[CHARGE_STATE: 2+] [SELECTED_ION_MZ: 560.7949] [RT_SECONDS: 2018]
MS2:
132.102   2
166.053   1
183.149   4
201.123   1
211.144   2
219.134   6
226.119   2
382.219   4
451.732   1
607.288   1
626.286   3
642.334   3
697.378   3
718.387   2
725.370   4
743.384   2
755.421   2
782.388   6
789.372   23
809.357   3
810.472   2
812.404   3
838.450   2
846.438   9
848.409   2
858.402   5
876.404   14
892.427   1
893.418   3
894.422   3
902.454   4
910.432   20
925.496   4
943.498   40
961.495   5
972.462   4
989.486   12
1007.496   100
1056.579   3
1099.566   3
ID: IPQRPYM[+15.9949]SL
Probability correct: 0.99
Elemental formula: C50H81N13O14S
Precursor mass error: +0.5 ppm
Explained intensity: 75%
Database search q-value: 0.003
Source protein: ATP-binding cassette sub-family D member 2 (ABCD2, Q9UBJ2)
Location: 546-554
Observed mass: 1119.575 Da
Matched peaks: 132.10 -> y1+, 183.15 -> a2+, 201.12 -> y2-H2O+, 211.14 -> b2+, 219.13 -> y2+, 226.12 -> internal PQ, 382.22 -> internal PQR, 451.73 -> b7++, 626.29 -> y5+, 642.33 -> internal PQRPY, 718.39 -> y6-CH4SO+, 755.42 -> b6+, 782.39 -> y6+, 789.37 -> internal PQRPYM[+15.9949], 892.43 -> y7-H2O+, 893.42 -> y7-NH3+, 894.42 -> y7-NH3+ iso1, 902.45 -> b7+, 943.50 -> y8-CH4SO+, 961.50 -> a8+, 972.46 -> b8-NH3+, 989.49 -> b8+, 1007.50 -> y8+

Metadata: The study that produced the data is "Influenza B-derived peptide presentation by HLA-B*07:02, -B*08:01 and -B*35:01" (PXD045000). Sample origin: Homo sapiens. Sample details: strain: C1R.B*07:02; material: B-lymphoblastoid cells; genotype: transfected with HLA-B*07:02; treatment: uninfected; extract: HLA class I peptides immunopurified with W6/32 antibody; fraction: pool 9. Enzyme field: none; sample not digested. The mass spectrometer was Q Exactive.